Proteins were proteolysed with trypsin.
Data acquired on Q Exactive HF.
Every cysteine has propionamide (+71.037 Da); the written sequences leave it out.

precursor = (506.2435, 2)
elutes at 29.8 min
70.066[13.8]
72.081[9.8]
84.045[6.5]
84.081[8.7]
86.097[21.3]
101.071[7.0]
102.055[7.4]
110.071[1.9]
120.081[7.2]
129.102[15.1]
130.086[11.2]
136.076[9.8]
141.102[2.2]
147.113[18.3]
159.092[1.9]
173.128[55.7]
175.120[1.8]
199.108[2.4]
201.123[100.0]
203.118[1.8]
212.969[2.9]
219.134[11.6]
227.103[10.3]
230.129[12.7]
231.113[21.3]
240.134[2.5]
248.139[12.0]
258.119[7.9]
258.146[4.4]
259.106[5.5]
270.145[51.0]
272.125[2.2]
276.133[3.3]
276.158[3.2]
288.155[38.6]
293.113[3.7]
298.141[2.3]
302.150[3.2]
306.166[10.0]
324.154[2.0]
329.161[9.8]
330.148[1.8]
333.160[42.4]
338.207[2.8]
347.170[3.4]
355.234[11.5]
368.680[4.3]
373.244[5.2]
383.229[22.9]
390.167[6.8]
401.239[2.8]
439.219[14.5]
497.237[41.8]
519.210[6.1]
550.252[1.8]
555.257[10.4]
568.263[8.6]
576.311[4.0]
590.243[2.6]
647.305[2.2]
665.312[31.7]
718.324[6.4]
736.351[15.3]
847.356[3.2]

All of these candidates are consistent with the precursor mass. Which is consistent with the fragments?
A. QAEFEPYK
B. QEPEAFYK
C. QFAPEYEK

Final answer: C, QFAPEYEK.

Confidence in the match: 99%
Peak identities: 147.11 = y1 +K, 276.16 = y2 +E, 439.22 = y3 +Y, 568.26 = y4 +E, 665.31 = y5 +P, 333.16 = y5²⁺, 736.35 = y6 +A, 368.68 = y6²⁺, 276.13 = b2 +QF, 347.17 = b3 +A, 129.10 = y1-H2O, 130.09 = y1-NH3, 258.15 = y2-H2O, 550.25 = y4-H2O, 647.31 = y5-H2O, 324.15 = y5-H2O²⁺, 258.12 = b2-H2O, 259.11 = b2-NH3, 329.16 = b3-H2O, 330.15 = b3-NH3, 555.26 = b5-H2O, 718.32 = b6-H2O, 847.36 = b7-H2O, 101.07 = a1, 248.14 = a2, 497.24 = precursor-H2O²⁺, 298.14 = internal APE, 390.17 = internal PEY, 519.21 = internal PEYE, 70.07 = imm P, 84.05 = imm E-H2O, 84.08 = imm K-NH3, 102.06 = imm E, 120.08 = imm F, 136.08 = imm Y